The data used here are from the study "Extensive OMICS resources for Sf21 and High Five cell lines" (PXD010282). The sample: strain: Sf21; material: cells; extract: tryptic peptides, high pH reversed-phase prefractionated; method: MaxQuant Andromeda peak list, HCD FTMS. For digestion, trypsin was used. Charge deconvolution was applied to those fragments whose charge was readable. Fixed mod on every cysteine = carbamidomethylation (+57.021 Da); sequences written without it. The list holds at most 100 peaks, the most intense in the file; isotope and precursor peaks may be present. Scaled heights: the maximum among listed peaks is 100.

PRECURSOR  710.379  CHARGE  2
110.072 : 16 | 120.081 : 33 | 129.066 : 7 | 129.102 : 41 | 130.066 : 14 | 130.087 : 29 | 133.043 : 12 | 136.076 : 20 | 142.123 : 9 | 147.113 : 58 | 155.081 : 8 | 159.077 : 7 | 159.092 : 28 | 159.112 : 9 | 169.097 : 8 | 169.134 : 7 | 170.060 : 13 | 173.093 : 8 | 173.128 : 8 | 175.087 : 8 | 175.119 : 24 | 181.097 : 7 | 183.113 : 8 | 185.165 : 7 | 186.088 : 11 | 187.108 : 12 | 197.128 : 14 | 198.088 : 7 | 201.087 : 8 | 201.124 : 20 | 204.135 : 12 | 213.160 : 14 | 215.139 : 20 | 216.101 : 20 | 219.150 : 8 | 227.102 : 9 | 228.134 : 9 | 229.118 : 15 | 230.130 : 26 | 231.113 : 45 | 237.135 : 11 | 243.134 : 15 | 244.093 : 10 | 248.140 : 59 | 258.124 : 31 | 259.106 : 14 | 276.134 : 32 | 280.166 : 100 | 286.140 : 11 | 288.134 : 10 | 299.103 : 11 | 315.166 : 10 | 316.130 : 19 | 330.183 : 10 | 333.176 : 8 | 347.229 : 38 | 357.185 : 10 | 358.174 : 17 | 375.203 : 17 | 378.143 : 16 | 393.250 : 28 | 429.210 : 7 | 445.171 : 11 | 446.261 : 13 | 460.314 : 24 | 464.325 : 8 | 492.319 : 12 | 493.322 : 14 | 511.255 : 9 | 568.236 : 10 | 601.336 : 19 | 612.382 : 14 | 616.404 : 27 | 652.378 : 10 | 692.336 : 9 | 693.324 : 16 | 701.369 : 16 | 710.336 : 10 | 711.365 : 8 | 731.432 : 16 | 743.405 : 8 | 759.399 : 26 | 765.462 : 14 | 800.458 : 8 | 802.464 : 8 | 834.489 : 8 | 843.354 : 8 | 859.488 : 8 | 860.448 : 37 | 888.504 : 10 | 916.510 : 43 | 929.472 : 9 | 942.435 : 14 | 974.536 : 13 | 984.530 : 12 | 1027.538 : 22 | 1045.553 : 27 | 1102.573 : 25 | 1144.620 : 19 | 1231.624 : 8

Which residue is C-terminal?
K = lysine.

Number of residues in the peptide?
14 amino acid residues.

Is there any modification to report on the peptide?
No.

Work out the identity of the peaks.
y1 = 147.113, y3 = 347.229, y4 = 460.314, y6 = 616.404, y7 = 731.432, y8 = 802.464, y9 = 859.488, y10 = 916.510, y11 = 1045.553, y12 = 1144.620, b2 = 276.134, b3 = 375.203, y1-H2O = 129.102, y1-NH3 = 130.087, y11-H2O = 1027.538, b2-H2O = 258.124, b2-NH3 = 259.106, b3-NH3 = 358.174, b10-H2O = 942.435, a2 = 248.140, p-H2O^2+ = 701.369, internal-GGA = 186.088, internal-EGG = 244.093, internal-VEG = 286.140, immonium F = 120.081

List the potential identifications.
QFVEGGADGVISIK
Chance of being right: 99%
Could also be: nothing close

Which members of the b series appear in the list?
b2 and b3.

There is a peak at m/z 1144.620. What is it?
Ion: y12. m/z: 1144.620. Corresponds to the last 12 residues (VEGGADGVISIK), charge 1+.

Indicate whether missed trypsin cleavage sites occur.
No missed sites.